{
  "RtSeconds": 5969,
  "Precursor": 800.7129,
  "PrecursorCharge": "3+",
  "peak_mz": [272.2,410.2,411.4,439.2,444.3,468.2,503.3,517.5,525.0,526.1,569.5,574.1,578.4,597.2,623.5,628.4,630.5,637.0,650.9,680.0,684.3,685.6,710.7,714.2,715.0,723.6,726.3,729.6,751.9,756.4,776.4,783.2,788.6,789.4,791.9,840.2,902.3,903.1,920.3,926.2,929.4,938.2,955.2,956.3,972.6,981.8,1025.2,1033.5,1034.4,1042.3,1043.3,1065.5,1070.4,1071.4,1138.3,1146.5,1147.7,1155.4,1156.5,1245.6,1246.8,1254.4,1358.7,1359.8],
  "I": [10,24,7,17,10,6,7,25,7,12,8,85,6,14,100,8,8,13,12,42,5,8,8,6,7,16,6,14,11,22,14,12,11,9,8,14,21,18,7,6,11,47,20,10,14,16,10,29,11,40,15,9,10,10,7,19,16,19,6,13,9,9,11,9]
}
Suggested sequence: [+229.1629]-LTPS[+79.9663]PDIIVLSDNEASS[+79.9663]PR
Confidence: leaning
Competing matches: [+229.1629]-LTPS[+79.9663]PDIIVLSDNEAS[+79.9663]SPR [doubtful]; [+229.1629]-LT[+79.9663]PSPDIIVLSDNEASS[+79.9663]PR [doubtful]
The site of the modification is ambiguous.
Species: Homo sapiens
Assignments (best match): 272.2 is y2+ | 439.2 is y3+ | 526.1 is y4+ | 597.2 is y5+ | 726.3 is y6+ | 840.2 is y7+ | 955.2 is y8+ | 1042.3 is y9+ | 1155.4 is y10+ | 578.4 is y10++ | 1254.4 is y11+ | 684.3 is y12++ | 444.3 is b2+ | 920.3 is b6+ | 1033.5 is b7+ | 1146.5 is b8+ | 1245.6 is b9+ | 623.5 is b9++ | 1358.7 is b10+ | 680.0 is b10++ | 723.6 is b11++ | 981.8 is b16++ | 468.2 is b7-H3PO4++ | 714.2 is b11-H2O++ | 972.6 is b16-H2O++ | 574.1 is b9-H3PO4++ or b8++ | 902.3 is b6-H2O+ or b14++ | 938.2 is b15++ or y8-NH3+ | 956.3 is y8+ 13C | 1034.4 is b7+ 13C | 1043.3 is y9+ 13C | 1246.8 is b9+ 13C | 1359.8 is b10+ 13C

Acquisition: The sample was obtained from Homo sapiens. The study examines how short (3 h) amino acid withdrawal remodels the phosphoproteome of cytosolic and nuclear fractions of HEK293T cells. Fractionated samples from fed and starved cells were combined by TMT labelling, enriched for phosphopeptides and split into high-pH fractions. Sample conditions: strain: HEK293T; material: cells; extract: phosphopeptide enrichment (Fe-NTA); fraction: 3. Cleavage enzyme: trypsin. Recorded with CID fragmentation (instrument: Orbitrap Fusion Lumos). Low-resolution MS/MS; allow 0.5 m/z on fragment masses.